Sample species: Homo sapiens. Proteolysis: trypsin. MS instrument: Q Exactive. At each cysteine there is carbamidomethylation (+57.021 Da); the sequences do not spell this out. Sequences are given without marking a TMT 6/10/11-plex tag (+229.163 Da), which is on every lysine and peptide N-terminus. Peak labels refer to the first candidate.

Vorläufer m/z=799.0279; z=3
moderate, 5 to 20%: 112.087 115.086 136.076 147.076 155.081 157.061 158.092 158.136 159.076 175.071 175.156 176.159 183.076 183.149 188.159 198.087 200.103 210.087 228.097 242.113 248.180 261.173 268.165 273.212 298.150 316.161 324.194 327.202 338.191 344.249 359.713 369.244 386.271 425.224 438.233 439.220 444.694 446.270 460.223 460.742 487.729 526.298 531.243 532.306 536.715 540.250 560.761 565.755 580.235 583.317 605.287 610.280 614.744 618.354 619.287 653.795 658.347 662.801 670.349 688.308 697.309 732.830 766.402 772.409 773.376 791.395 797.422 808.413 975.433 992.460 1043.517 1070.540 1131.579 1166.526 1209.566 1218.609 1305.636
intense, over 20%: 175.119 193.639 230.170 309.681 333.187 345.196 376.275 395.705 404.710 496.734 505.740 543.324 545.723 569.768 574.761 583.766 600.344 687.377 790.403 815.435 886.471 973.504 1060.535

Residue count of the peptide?
21 residues.

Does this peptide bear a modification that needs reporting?
Yes, namely phosphorylation on S3.

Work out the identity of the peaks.
- 175.119: y1+
- 333.187: y3+
- 446.270: y4+
- 543.324: y5+
- 600.344: y6+
- 687.377: y7+
- 815.435: y8+
- 886.471: y9+
- 973.504: y10+
- 1060.535: y11+
- 1131.579: y12+
- 1218.609: y13+
- 1305.636: y14+
- 386.271: b1+
- 193.639: b1++
- 444.694: b5++
- 545.723: b7++
- 158.092: y1-NH3+
- 316.161: y3-NH3+
- 526.298: y5-NH3+
- 583.317: y6-NH3+
- 670.349: y7-NH3+
- 797.422: y8-H2O+
- 1043.517: y11-NH3+
- 532.306: b2-NH3+
- 618.354: b3-H3PO4+
- 309.681: b3-H3PO4++
- 338.191: b4-H3PO4++
- 790.403: b5-H3PO4+
- 395.705: b5-H3PO4++
- 439.220: b6-H3PO4++
- 992.460: b7-H3PO4+
- 496.734: b7-H3PO4++
- 536.715: b7-H2O++
- 540.250: b8-H3PO4++
- 580.235: b8-H2O++
- 1166.526: b9-H3PO4+
- 583.766: b9-H3PO4++
- 619.287: b10-H3PO4++
- 662.801: b11-H3PO4++
- 147.076: int(SS-CO)
- 155.081: int(GP)
- 157.061: int(SS-H2O)
- 159.076: int(SA)
- 175.071: int(SS)
- 200.103: int(AQ)
- 242.113: int(SGP)
- 268.165: int(GPL)
- 112.087: R-NH3 immonium
- 136.076: Y immonium
- 230.170: intact tag

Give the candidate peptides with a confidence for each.
1) RYS[Phospho]GDSDSSASSAQSGPLGTR, 0.98

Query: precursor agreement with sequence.
Calculation gives m/z 799.0290, hence an error of -1.4 ppm.